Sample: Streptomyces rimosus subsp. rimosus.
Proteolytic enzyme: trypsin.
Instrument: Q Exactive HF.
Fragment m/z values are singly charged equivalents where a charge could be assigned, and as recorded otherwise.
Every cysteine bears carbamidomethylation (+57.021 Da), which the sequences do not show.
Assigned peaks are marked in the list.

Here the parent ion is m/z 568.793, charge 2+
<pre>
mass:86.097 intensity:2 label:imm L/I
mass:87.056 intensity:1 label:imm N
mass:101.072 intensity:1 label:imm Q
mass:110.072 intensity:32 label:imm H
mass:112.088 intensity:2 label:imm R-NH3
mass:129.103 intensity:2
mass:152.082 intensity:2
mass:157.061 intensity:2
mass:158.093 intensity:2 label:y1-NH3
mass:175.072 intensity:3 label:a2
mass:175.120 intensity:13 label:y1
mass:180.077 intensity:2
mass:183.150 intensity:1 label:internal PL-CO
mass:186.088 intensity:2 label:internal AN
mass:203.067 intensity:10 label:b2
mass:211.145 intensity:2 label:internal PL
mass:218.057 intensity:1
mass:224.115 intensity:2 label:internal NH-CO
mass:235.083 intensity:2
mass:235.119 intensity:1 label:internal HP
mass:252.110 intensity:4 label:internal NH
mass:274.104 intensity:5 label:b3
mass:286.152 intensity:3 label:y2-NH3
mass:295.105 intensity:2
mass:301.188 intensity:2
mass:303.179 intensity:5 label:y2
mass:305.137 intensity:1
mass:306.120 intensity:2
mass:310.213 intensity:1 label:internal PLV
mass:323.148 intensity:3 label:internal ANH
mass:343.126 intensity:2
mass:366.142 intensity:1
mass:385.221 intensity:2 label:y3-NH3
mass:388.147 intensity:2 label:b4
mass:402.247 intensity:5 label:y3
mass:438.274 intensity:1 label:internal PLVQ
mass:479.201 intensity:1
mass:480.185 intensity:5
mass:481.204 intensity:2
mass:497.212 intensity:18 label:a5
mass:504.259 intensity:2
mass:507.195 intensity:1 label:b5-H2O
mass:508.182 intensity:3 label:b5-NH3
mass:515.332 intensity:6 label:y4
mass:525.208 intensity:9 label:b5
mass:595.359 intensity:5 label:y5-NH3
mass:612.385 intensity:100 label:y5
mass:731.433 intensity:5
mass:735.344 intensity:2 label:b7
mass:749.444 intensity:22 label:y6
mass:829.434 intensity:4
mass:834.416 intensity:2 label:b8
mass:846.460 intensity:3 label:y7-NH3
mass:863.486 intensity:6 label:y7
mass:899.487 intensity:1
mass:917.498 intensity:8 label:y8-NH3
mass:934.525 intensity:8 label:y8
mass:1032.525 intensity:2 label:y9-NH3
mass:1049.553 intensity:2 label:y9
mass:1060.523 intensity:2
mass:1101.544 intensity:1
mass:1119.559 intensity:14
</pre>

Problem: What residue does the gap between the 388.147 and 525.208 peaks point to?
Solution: The interval measures 137.061 and matches histidine (H), residue mass 137.059.

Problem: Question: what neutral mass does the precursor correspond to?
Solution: Taking the proton mass 1.00728 off the m/z and then multiplying by 2 gives 1135.571 Da.

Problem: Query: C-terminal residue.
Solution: Arginine, i.e. R.

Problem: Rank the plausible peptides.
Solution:
- SDANHPLVQR	99%

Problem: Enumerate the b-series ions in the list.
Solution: b2, b3, b4, b5, b7 and b8.

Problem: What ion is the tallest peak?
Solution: Peak at m/z 612.385, assigned y5: the last 5 residues (PLVQR), charge 1+.

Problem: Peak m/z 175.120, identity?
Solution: The ion observed at m/z 175.120 is y1. It represents the last residue (R), charge 1+.

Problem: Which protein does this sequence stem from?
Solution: Succinate--CoA ligase [ADP-forming] subunit beta (sucC, A0ABY3Z1Y8), residues 365 to 374.